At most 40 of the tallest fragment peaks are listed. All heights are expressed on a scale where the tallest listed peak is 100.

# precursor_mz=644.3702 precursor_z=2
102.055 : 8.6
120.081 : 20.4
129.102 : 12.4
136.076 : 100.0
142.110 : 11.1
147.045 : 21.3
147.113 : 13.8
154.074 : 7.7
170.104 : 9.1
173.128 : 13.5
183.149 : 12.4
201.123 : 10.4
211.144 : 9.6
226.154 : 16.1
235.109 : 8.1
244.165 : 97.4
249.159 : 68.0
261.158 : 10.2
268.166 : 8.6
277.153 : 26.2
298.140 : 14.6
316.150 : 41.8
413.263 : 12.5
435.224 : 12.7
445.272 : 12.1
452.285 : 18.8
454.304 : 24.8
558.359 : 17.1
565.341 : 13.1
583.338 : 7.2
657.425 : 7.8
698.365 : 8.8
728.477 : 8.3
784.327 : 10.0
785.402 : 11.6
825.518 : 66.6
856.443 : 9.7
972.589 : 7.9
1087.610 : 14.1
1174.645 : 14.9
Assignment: ISDFPAVLAINK (0.99)
Modified residues: none; Elemental formula: C60H98N14O17; Calculated mass: 1286.7234 Da; Share of listed intensity explained: 40%; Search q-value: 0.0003; From protein: Uncharacterized protein (CPZ25_000625, A0A4P9C3F6); Protein positions: 145-156; Precursor neutral mass: 1286.726 Da
Peak annotations:
y1: 147.113
y2: 261.158
y4: 445.272
y5: 558.359
y6: 657.425
y7: 728.477
y8: 825.518
y8²⁺: 413.263
y9: 972.589
y10: 1087.610
y11: 1174.645
b2: 201.123
b3: 316.150
y1-H2O: 129.102
b3-H2O: 298.140
a2: 173.128
internal-PAV: 268.166
internal-PAVLA: 452.285
immonium F: 120.081

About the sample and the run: Sample: Eubacterium maltosivorans. Digestion was done with trypsin. The spectra come from Orbitrap Exploris 480, and fragmentation was by HCD.